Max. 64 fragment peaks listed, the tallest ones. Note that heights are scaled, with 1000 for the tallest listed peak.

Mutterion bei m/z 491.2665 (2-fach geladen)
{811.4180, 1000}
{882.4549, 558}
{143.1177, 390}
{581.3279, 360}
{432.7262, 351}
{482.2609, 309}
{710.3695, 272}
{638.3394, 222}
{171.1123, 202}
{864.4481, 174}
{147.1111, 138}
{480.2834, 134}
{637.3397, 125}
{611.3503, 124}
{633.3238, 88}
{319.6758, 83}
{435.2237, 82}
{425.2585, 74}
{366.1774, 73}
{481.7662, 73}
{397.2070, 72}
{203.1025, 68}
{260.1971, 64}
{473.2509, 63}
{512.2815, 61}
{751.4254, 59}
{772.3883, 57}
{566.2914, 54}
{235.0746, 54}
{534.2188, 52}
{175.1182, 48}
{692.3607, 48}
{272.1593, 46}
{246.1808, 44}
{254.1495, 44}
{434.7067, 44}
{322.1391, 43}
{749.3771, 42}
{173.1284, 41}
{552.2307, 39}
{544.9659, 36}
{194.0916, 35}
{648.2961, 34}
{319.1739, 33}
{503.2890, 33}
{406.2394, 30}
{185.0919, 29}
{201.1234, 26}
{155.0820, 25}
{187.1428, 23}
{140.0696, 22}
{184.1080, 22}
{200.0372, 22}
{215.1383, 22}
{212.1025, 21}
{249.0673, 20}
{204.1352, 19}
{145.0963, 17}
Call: VATETGYLK (0.99)
Molecular formula: C44H72N10O15
Precursor mass error: +0.6 ppm
Matched intensity: 68%
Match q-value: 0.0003
Precursor neutral mass: 980.518 Da
Annotated peaks:
- a2, 143.1177
- y1, 147.1111
- b2, 171.1123
- b3-H2O, 254.1495
- y2, 260.1971
- b3, 272.1593
- TGY internal, 322.1391
- y7-H2O++, 397.2070
- y8-H2O++, 432.7262
- TGYL internal, 435.2237
- y4, 480.2834
- parent-H2O++, 482.2609
- y5, 581.3279
- y6-H2O, 692.3607
- y6, 710.3695
- y7, 811.4180
- y8-H2O, 864.4481
- y8, 882.4549

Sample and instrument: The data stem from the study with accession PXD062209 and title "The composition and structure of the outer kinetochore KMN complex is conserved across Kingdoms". The sample was sourced from Arabidopsis thaliana. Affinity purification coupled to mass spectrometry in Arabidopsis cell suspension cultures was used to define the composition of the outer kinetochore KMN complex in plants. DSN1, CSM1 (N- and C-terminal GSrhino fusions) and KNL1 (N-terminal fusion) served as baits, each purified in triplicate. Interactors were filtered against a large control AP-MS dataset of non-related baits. Arabidopsis cell cultures expressing GSrhino-tagged baits; GSrhino affinity pull-down, on-bead tryptic digestion; LC-MS/MS on Q Exactive; NSAF-based filtering against a control AP-MS dataset. The proteins underwent trypsin digestion. MS instrument: Q Exactive.